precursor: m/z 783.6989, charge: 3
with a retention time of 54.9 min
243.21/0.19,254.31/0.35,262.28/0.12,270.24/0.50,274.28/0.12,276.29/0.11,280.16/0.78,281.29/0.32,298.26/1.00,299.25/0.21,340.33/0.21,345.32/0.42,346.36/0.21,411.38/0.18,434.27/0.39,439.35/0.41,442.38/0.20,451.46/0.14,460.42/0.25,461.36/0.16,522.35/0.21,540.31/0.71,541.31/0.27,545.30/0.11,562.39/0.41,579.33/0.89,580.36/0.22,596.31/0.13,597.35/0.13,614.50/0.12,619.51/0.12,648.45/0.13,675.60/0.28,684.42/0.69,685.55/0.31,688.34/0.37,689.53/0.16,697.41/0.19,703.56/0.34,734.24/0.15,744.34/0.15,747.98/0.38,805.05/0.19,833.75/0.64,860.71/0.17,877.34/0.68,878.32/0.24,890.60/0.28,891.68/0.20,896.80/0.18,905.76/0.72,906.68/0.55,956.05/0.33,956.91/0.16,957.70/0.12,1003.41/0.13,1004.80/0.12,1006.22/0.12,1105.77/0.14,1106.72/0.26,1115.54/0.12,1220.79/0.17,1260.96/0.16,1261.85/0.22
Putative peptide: (ac)-AEPVTGSGDPAFSPVASDSGM(ox)RR
Posterior probability: 0.90
Elemental formula: C97H153N29O37S
Calculated mass: 2348.0703 Da
Mass error: +1.9 ppm
Explained intensity: 35%
Bonds covered: 7 of 22
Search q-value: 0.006
From protein: Scaffold attachment factor B2 (Safb2, A0A8I6AJV7)
Neutral mass: 2348.075 Da
Peaks accounted for: y15²⁺ 805.05, y16²⁺ +G 833.75, y17²⁺ +S 877.34, y18²⁺ +G 905.76, y19²⁺ +T 956.05, b2 +(ac)-AE 243.21, b3 +P 340.33, b4 +V 439.35, b5 +T 540.31, b7 +GS 684.42, b5-H2O 522.35, b6-H2O or y17-H2O³⁺ 579.33, b5+i 541.31, b7+i 685.55

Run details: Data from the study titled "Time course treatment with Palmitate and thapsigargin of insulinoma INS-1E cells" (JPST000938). Organism: Rattus rattus. Sample conditions: material: INS-1E insulinoma cells; strain: INS-1E. The protease here was trypsin. The measurements used LTQ Orbitrap Velos as the mass spectrometer and CID for fragmentation. Low-resolution MS/MS; allow 0.5 m/z on fragment masses.